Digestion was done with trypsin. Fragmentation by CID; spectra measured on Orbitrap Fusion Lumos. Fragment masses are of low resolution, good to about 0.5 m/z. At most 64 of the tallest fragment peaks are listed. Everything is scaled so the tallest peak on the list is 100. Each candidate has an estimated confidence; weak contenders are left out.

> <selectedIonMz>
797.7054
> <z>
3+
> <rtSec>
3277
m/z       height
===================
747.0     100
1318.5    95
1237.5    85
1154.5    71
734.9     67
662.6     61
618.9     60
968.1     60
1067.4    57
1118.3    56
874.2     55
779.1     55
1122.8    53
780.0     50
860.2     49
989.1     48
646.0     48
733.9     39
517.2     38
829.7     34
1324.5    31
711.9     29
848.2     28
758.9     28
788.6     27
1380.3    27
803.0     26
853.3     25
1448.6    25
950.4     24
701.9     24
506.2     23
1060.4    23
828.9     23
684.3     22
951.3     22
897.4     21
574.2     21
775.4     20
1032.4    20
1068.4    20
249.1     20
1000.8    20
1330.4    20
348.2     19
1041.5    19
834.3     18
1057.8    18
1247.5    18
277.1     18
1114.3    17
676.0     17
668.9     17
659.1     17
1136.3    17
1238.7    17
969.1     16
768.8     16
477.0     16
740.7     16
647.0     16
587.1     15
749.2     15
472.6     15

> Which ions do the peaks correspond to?
1237.5: y10+
1154.5: b9+
662.6: y11++
618.9: y10++ or b4+
968.1: b7+
1067.4: b8+
1118.3: y18++
874.2: y7+
1122.8: b18++
733.9: b5+
829.7: y14++
1324.5: y11+
1380.3: b11+
803.0: y6+
506.2: y8++
897.4: b6+
574.2: y4+
1032.4: b17-H2O++
1068.4: b8+ 13C
1041.5: b17++
1136.3: b9-H2O+
1238.7: y10+ 13C
969.1: b7+ 13C
749.2: b18+++

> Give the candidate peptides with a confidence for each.
RFWEDYAVSPEHATQTYYK
Confidence: confident

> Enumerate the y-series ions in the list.
y4, y6, y7, y8, y10, y11, y14 and y18.